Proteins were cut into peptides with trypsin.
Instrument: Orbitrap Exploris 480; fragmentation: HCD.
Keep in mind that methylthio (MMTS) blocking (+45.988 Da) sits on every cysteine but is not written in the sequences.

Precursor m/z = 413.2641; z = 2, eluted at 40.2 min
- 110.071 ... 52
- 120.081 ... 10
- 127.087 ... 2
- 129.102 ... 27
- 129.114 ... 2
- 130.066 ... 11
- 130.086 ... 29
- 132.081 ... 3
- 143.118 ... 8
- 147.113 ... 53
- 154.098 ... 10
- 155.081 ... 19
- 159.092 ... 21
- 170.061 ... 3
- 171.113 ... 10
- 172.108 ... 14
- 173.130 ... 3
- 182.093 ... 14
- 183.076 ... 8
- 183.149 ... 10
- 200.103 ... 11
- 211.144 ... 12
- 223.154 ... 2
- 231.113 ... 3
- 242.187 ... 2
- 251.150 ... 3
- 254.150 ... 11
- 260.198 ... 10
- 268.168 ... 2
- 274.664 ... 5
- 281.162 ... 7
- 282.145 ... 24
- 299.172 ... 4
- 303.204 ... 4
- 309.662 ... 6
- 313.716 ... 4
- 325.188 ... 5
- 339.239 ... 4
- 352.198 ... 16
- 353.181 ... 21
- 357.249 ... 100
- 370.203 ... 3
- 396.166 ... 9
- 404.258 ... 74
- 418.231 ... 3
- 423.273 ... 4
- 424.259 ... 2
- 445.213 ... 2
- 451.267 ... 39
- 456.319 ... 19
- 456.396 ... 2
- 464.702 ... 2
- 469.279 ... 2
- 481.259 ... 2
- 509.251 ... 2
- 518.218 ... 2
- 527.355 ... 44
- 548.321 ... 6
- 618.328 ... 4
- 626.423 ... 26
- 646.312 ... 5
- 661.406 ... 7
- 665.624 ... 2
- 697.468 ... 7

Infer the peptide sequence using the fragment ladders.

The neutral mass calculated from the precursor m/z 413.2641 and charge 2+ is 824.514 Da.

y ions read from the C-terminal end; the starting point is water plus a proton (19.018):
y1 147.113: +128.095 = K
y2 260.198: +113.085 = L/I
y3 357.249: +97.051 = P
y4 456.319: +99.070 = V
y5 527.355: +71.036 = A
y6 626.423: +99.068 = V
y7 697.468: +71.045 = A
Beyond the last y ion, up to the whole peptide (MH+): 128.05 = Q

b series (read from the N-terminus; start 1.007, a proton):
b2 200.103: +199.096 = a gap consistent with A + Q
b3 299.172: +99.069 = V
b5 469.279: +170.107 = a gap consistent with A + V, or G + L/I
Remainder from the last b ion to MH+ minus water: 338.23 = an open gap

The spectrum is assigned to QAVAVPLK, calculated mass 824.512 Da. The steps do not tell L from I, so the letters chosen there are not shown by the ladders.

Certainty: 0.99
Fragment annotation:
147.113 y1
260.198 y2
357.249 y3
456.319 y4
527.355 y5
626.423 y6
313.716 y6++
697.468 y7
200.103 b2
299.172 b3
469.279 b5
129.102 y1-H2O
130.086 y1-NH3
242.187 y2-H2O
339.239 y3-H2O
182.093 b2-H2O
183.076 b2-NH3
281.162 b3-H2O
282.145 b3-NH3
352.198 b4-H2O
353.181 b4-NH3
451.267 b5-H2O
548.321 b6-H2O
661.406 b7-H2O
172.108 a2
404.258 precursor-H2O++
143.118 int. AV-CO
171.113 int. AV
183.149 int. PL-CO
211.144 int. PL
268.168 int. AVP